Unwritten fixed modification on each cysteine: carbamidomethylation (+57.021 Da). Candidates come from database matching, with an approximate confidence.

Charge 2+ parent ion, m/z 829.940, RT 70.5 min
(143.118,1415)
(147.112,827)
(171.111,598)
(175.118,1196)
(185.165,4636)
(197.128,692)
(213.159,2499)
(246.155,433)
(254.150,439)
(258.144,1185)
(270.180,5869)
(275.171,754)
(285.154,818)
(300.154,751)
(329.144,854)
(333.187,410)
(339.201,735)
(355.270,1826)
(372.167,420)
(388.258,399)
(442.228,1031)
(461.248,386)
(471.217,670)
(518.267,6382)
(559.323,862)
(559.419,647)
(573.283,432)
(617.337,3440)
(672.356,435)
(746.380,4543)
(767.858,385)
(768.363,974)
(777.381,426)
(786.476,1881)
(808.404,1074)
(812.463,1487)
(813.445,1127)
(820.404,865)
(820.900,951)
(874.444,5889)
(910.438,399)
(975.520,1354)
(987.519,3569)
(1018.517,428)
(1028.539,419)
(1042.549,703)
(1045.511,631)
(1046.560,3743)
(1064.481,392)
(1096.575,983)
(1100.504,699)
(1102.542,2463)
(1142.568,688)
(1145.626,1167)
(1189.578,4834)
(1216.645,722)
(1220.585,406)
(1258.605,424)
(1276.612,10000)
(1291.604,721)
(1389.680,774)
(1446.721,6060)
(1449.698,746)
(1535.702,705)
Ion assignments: 143.118 -> internal IG-CO | 171.111 -> internal IG | 175.118 -> y1 | 185.165 -> a2 | 213.159 -> b2 | 246.155 -> y2 | 258.144 -> internal GLS | 270.180 -> b3 | 285.154 -> internal VGGA | 333.187 -> y3 | 461.248 -> y5 | 518.267 -> y6 | 617.337 -> y7 | 672.356 -> b7 | 746.380 -> y8 | 874.444 -> y9 | 987.519 -> y10 | 1042.549 -> b10 | 1102.542 -> y11 | 1189.578 -> y12 | 1258.605 -> y13-H2O | 1276.612 -> y13 | 1389.680 -> y14 | 1446.721 -> y15
Leading candidate: VIGLSSDLQQ(+0.98)VGGASAR (98%)
Formula: C69H119N21O26

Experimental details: This one is from Homo sapiens. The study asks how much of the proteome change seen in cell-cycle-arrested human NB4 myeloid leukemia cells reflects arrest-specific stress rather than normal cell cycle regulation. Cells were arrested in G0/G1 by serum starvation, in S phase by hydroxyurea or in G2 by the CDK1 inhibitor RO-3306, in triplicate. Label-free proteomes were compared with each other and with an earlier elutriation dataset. The sample: strain: NB4; material: cells; medium: RPMI-1640; method: label-free nanoLC-MS/MS, Q Exactive, Top10 HCD. Protein digestion was performed with trypsin. Fragmentation used: HCD.